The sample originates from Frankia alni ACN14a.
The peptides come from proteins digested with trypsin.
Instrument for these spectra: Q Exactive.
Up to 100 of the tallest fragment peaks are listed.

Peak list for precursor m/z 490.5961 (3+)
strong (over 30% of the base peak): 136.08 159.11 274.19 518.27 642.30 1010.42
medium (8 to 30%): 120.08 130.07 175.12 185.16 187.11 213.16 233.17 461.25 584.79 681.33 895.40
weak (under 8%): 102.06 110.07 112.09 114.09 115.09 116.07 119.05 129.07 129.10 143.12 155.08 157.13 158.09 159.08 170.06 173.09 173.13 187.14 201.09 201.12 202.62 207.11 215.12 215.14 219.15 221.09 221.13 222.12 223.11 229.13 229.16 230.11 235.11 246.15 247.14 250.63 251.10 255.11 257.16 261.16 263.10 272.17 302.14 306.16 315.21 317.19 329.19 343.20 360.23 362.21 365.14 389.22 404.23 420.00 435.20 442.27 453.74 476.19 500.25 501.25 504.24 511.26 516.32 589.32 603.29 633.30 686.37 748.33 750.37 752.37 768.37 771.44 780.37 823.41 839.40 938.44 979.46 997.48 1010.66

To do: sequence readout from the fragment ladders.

The precursor ion (m/z 490.5961, charge 3+) has a neutral mass of 1468.766 Da.

y series | from C-terminus | start H2O + H+ (19.018):
y1 175.12: +156.10 = R
y2 246.15: +71.03 = A
y3 317.19: +71.04 = A
y4 404.23: +87.04 = S
y5 461.25: +57.02 = G
y6 518.27: +57.02 = G
y7 681.33: +163.06 = Y
y8 768.37: +87.04 = S
y9 839.40: +71.03 = A
y11 997.48: +158.08 = possibly A + S, or G + T (order not shown)
What remains between the final y ion and the whole peptide (MH+)? 472.29 = an unresolved gap

b series | from N-terminus | start H+ (1.007):
b2 213.16: +212.15 = possibly L/I + V (order not shown)
b3 360.23: +147.07 = F

Joining the ladders at b 360.23 and y 997.48: 113.07 = L/I

These singly charged ions give only part of the sequence: [212.15 Da]FL[158.08 Da]ASYGGSAAR. L = Leu or Ile.

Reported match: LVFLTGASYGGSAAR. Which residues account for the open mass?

LV weighs 212.152, for the gap of 212.15.
TG weighs 158.069, for the gap of 158.08.
Peptide mass: 1468.767 Da (calculated).

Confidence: firm
Identified fragments:
- imm. R-NH3, 112.09
- imm. F, 120.08
- imm. Y, 136.08
- y_1-NH3, 158.09
- y_1, 175.12
- a_2, 185.16
- y_4^2+, 202.62
- b_2, 213.16
- y_5-H2O^2+, 222.12
- y_2-NH3, 229.13
- internal TGA, 230.11
- y_2, 246.15
- y_6-H2O^2+, 250.63
- y_3, 317.19
- internal LTGA, 343.20
- b_3, 360.23
- internal FLT, 362.21
- y_4, 404.23
- y_5, 461.25
- y_6-H2O, 500.25
- y_6-NH3, 501.25
- y_6, 518.27
- y_7, 681.33
- y_8, 768.37
- b_8-H2O, 771.44
- y_9, 839.40
- y_11-H2O, 979.46
- y_11, 997.48